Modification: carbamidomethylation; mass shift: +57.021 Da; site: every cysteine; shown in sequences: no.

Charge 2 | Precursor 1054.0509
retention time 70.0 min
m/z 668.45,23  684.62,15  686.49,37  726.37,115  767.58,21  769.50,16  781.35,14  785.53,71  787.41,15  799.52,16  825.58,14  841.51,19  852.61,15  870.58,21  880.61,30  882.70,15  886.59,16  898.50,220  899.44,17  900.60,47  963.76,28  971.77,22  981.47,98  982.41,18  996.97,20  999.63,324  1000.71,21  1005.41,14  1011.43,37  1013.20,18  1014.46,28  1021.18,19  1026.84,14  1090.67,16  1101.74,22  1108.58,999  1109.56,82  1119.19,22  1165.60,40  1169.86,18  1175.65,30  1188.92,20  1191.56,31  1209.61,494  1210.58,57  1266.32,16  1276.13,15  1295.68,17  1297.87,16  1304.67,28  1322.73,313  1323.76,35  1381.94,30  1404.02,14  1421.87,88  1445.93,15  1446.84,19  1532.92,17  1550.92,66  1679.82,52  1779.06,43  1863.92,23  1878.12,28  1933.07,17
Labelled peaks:
y9: 1108.58
y10: 1209.61
b9: 999.63
y11: 1322.73
y7 or b8: 898.50
y5: 726.37
b9-H2O: 981.47
y12: 1421.87
y9 M+1: 1109.56
b7: 785.53
y13: 1550.92
y10 M+1: 1210.58
y14: 1679.82
y15: 1779.06
b6: 686.49
y8: 1011.43
y11 M+1: 1323.76
y10-H2O: 1191.56
b8-H2O: 880.61
b13: 1381.94
y16: 1878.12
y11-H2O: 1304.67
b6-H2O: 668.45
a9: 971.77
b7-H2O: 767.58
b9 M+1: 1000.71
a8: 870.58
b9-H2O M+1: 982.41
Leading candidate: TKVVEEVLTPLGDCFMLR (99%)
Modified residues: only the fixed ones | Molecular formula: C93H155N23O28S2 | Calculated mass: 2106.0853 Da | Bond coverage: 10 of 17 | Measured neutral mass: 2106.087 Da | Residues whose order the peaks leave open: T1-K2, L11-D13, C14-R18

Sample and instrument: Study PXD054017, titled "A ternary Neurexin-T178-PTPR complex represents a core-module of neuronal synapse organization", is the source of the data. The study covers Mus musculus and Rattus norvegicus. Digestion was done with trypsin. The experiment used CID for fragmentation. Fragments were measured at unit resolution, so match them within 0.5 m/z.